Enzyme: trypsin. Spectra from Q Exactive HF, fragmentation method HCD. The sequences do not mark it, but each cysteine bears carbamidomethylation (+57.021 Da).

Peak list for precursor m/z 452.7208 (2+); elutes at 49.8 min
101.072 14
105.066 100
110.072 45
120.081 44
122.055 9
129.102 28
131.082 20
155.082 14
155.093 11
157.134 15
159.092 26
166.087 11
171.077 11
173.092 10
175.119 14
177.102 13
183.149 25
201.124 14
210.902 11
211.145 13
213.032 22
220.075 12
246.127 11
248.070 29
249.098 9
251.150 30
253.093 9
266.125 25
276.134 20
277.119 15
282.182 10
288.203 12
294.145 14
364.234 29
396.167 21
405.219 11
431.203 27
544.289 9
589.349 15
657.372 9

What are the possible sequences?
1. SCLLHQF: high, 99%

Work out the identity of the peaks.
101.072 (Imm-Q) | 110.072 (Imm-H) | 120.081 (Imm-F) | 166.087 (y1) | 220.075 (a2) | 248.070 (b2) | 276.134 (y2-18) | 277.119 (y2-17) | 294.145 (y2) | 364.234 (int(LLH)) | 431.203 (y3) | 544.289 (y4) | 657.372 (y5)

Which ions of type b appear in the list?
b2.